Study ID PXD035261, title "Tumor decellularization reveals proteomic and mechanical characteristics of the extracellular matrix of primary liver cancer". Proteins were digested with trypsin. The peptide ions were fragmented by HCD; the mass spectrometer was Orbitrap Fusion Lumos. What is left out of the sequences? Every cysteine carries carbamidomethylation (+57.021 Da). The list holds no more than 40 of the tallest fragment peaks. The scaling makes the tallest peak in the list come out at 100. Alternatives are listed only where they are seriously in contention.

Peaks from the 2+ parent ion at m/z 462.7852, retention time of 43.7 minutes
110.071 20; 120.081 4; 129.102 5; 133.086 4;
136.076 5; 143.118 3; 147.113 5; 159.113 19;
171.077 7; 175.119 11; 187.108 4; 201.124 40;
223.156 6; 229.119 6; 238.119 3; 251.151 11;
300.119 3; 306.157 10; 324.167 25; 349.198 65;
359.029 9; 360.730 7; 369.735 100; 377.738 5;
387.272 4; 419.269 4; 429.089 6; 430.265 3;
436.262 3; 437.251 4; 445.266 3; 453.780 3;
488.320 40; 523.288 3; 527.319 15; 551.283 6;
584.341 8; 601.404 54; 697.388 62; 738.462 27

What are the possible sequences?
SVHLTVLR
Confidence: 0.99
Alternatives: none close

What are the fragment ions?
- 110.071: immonium H
- 159.113: a(2)
- 175.119: y(1)
- 187.108: b(2)
- 201.124: internal-TV
- 223.156: internal-HL-CO
- 251.151: internal-HL
- 306.157: b(3)-H2O
- 324.167: b(3)
- 360.730: y(6)-H2O++
- 369.735: y(6)++
- 387.272: y(3)
- 419.269: y(7)++
- 437.251: b(4)
- 453.780: p-H2O++
- 488.320: y(4)
- 601.404: y(5)
- 738.462: y(6)

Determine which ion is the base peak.
That's y(6)++ at m/z 369.735, in other words the last 6 residues (HLTVLR), charge 2+.

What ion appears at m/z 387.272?
The ion observed at m/z 387.272 is y(3). It represents the last 3 residues (VLR), charge 1+.

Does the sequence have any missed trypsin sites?
None present.

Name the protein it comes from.
Noggin (NOG, Q13253), residues 197 to 204.